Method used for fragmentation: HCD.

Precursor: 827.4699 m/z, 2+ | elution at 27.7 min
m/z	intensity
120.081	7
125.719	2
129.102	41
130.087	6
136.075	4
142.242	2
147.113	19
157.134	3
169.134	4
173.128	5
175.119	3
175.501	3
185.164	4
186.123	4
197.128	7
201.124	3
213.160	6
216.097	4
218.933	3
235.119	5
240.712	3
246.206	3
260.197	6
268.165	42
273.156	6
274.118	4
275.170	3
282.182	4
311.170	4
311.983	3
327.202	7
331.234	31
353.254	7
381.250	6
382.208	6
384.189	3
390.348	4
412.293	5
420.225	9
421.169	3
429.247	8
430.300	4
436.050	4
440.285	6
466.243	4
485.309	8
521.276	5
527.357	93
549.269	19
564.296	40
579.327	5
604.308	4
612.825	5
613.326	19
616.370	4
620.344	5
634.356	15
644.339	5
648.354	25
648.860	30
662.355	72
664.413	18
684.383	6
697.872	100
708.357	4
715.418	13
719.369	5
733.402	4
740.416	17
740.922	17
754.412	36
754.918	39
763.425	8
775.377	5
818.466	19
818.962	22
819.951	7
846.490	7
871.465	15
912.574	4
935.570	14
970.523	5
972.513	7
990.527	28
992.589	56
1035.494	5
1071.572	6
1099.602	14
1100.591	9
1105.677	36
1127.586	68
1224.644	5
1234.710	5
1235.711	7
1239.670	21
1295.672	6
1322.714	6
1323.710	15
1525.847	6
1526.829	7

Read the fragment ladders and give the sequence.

A precursor at m/z 827.4699 with charge 2+ means a neutral mass of 1652.925 Da.

y fragments, read from the C-terminus, starting with one water and one proton (19.018):
y1 147.113: +128.095 = K
y2 260.197: +113.084 = L/I
y3 331.234: +71.037 = A
y4 430.300: +99.066 = V
y5 527.357: +97.057 = P
y6 664.413: +137.056 = H
y(n) 935.570: +271.157 = unidentified residues
y(n) 992.589: +57.019 = G
y(n) 1105.677: +113.088 = L/I
y(n) 1234.710: +129.033 = E
y(n) 1525.847: +291.137 = perhaps Q + Y (order unknown)
Going from the last y ion to the whole peptide (MH+): 128.09 = K

b-ion ladder, read starting at the N-terminus, from a single proton (1.007):
b2 186.123: +185.116 = perhaps G + K (order unknown)
b3 273.156: +87.033 = S
b4 420.225: +147.069 = F
b5 549.269: +129.044 = E
b6 662.355: +113.086 = L/I
b7 719.369: +57.014 = G
b(n) 990.527: +271.158 = unidentified residues
b(n) 1127.586: +137.059 = H
b(n) 1224.644: +97.058 = P
b(n) 1323.710: +99.066 = V
Remainder from the last b ion to MH+ minus water: 312.21 = a gap consistent with R + R

From b 186.123, y 1525.847 and the neutral mass: 57.03 = G

Together the steps give KGSFELG<gap 271.158>HPVALK, with each open stretch written as its mass. Read L as L or I.

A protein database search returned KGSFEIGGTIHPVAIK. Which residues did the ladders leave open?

GTI accounts for the 271.158 gap (calc. 271.153).
The whole peptide comes to 1652.925 Da, against 1652.925 measured.

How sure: secure
Marked peaks:
y1 147.11
y2 260.20
y3 331.23
y4 430.30
y5 527.36
y6 664.41
y9 935.57
y10 992.59
y11 1105.68
y12 1234.71
y15 1525.85
y15++ 763.43
b2 186.12
b3 273.16
b4 420.23
b5 549.27
b6 662.36
b7 719.37
b10 990.53
b11 1127.59
b11++ 564.30
b12 1224.64
b12++ 612.83
b13 1323.71
b14++ 697.87
b15++ 754.41
y1-H2O 129.10
y1-NH3 130.09
y4-H2O 412.29
y15-NH3++ 754.92
b6-H2O 644.34
b10-H2O 972.51
b12-NH3++ 604.31
a5 521.28
a6 634.36
prec-H2O++ 818.47
prec-NH3++ 818.96
internal PV-CO 169.13
internal PV 197.13
internal GGT 216.10
internal HP 235.12
internal PVA 268.17
internal PVAI 381.25
internal GSFE 421.17
immonium F 120.08
y12 13C 1235.71